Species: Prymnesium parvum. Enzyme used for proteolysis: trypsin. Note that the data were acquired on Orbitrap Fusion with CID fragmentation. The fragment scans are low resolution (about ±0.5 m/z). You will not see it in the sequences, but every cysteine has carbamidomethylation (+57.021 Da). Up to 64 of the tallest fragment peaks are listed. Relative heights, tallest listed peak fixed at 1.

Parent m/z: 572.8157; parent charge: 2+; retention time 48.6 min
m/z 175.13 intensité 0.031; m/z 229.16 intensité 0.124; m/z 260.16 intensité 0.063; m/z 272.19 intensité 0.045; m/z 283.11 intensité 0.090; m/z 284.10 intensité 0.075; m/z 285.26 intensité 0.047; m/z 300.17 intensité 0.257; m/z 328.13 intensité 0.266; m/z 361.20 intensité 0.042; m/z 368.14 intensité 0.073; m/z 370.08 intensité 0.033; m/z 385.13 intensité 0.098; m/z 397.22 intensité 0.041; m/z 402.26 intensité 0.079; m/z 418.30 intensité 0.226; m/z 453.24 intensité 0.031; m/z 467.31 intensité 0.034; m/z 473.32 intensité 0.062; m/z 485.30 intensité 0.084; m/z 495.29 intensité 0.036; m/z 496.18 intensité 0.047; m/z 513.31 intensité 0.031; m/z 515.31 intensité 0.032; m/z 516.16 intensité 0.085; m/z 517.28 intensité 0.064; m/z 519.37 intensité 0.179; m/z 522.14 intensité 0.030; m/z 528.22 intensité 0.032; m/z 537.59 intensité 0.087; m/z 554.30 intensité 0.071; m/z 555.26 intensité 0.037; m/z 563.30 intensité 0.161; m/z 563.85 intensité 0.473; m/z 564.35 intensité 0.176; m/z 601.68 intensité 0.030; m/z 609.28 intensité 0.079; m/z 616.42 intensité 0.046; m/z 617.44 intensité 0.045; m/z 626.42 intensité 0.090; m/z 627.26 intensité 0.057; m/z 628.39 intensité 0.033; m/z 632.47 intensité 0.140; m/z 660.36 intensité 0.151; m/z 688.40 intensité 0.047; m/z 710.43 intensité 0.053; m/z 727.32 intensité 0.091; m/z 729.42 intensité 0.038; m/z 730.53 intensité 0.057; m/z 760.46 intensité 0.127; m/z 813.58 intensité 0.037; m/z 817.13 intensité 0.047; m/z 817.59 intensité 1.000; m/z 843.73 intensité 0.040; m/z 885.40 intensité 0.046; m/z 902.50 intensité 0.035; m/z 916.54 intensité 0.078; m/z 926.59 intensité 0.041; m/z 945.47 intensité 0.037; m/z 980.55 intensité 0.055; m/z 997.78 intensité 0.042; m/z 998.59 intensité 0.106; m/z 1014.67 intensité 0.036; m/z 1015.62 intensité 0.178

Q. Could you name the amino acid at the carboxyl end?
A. Residue: lysine (K).

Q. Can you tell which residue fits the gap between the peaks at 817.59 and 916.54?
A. Observed difference: 98.95. Matching residue: valine (V). Residue mass: 99.07.

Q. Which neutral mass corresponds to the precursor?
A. Multiplying (m/z − 1.00728) by 2 gives a neutral mass of 1143.617 Da.

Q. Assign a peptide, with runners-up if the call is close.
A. GGNVGQLTGTIK (confidence 99%)

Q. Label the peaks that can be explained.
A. b_3 = 229.16 | y_2 = 260.16 | a_4 = 300.17 | b_4 = 328.13 | y_3 = 361.20 | b_5-NH3 = 368.14 | b_5 = 385.13 | y_4 = 418.30 | a_6 = 485.30 | b_6-H2O = 495.29 | b_6-NH3 = 496.18 | b_6 = 513.31 | y_10 2+ = 516.16 | y_5 = 519.37 | precursor-H2O 2+ = 563.85 | b_7-NH3 = 609.28 | b_7 = 626.42 | y_6 = 632.47 | b_8-NH3 = 710.43 | b_8 = 727.32 | y_7 = 760.46 | y_8 = 817.59 | b_10 = 885.40 | y_9 = 916.54 | b_11-H2O = 980.55 | b_11 = 998.59

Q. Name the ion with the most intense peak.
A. The peak at m/z 817.59 is y_8: the last 8 residues (GQLTGTIK), charge 1+.

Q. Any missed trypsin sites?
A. Zero.

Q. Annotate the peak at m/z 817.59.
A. The ion y_8 accounts for m/z 817.59: the last 8 residues (GQLTGTIK), charge 1+.

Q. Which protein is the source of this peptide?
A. F-actin-capping protein subunit alpha (AB1Y20_008892, A0AB34K013), residues 187 to 198.